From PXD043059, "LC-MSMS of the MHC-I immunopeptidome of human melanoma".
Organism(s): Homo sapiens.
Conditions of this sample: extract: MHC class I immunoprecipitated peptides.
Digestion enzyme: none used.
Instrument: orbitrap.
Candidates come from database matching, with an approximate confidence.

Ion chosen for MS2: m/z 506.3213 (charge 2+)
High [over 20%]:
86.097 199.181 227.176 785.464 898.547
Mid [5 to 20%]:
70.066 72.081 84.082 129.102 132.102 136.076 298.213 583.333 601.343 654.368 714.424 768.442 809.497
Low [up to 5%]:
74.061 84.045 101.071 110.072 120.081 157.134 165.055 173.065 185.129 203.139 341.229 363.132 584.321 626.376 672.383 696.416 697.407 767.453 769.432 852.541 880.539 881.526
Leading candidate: ILAIRQNAL (0.99)
Mods: none
Molecular formula: C45H82N14O12
Calculated monoisotopic mass: 1010.6237 Da
Intensity explained: 81%
Cleavages seen: 6 of 8
Source protein: 1-acyl-sn-glycerol-3-phosphate acyltransferase epsilon (AGPAT5, Q9NUQ2)
Protein's organism: Homo sapiens
Measured neutral mass: 1010.628 Da
Order taken from the database: R5-N7
Annotation: imm. Q-NH3 = 84.045 | imm. L/I = 86.097 | imm. Q = 101.071 | y1 = 132.102 | y2-H2O = 185.129 | a2 = 199.181 | y2 = 203.139 | b2 = 227.176 | b3 = 298.213 | internal AIR = 341.229 | y5-NH3 = 584.321 | y5 = 601.343 | y6-NH3 = 697.407 | y6 = 714.424 | y7-NH3 = 768.442 | y7 = 785.464 | b7 = 809.497 | a8 = 852.541 | b8 = 880.539 | y8-NH3 = 881.526 | y8 = 898.547